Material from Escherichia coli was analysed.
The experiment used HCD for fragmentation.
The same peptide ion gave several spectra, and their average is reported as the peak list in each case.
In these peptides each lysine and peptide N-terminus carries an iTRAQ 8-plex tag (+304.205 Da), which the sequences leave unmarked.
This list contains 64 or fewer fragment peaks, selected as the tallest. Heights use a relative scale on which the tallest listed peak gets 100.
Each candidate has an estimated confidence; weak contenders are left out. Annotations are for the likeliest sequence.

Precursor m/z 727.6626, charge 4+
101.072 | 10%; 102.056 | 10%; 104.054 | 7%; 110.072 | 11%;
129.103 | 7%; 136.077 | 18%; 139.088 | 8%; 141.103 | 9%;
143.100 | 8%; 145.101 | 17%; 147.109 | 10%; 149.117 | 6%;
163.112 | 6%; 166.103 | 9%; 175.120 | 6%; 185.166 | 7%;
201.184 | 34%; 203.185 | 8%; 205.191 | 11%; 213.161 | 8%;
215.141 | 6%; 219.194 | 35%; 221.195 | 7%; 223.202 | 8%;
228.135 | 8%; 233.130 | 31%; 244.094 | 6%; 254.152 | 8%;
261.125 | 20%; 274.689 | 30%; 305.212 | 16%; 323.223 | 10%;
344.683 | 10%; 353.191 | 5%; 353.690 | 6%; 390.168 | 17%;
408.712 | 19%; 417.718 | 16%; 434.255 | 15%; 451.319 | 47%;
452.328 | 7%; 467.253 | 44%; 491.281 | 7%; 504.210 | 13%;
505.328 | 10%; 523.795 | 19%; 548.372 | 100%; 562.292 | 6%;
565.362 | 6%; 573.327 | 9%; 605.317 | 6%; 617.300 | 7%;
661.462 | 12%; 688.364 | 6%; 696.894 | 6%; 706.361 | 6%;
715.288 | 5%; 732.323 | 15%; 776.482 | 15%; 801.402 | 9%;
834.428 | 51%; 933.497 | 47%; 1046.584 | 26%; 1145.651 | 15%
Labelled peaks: y(1) = 451.32, y(2) = 548.37, y(2)++ = 274.69, y(3) = 661.46, y(4) = 776.48, y(9)++ = 696.89, b(1) = 434.26, b(2) = 491.28, b(4) = 605.32, b(5) = 706.36, b(6) = 834.43, b(7) = 933.50, b(8) = 1046.58, b(9) = 1145.65, b(5)-H2O = 688.36, internal VL-CO = 185.17, internal VL = 213.16, internal LT = 215.14, internal QV = 228.14, internal PY-CO = 233.13, internal EN = 244.09, internal GVP = 254.15, internal PY = 261.13, internal PYE = 390.17, internal PYEN = 504.21, internal PYENL = 617.30, internal PYENLD = 732.32, imm(Q) = 101.07, imm(E) = 102.06, imm(Y) = 136.08, cleaved tag = 305.21, y(1) isotope = 452.33
Leading candidate: EGGGTQVLVLTGVPYENLDLPK
How sure: high, 99%
Other contenders: none close
Modifications: only the fixed ones | Share of listed intensity explained: 61% | Taxon: Escherichia coli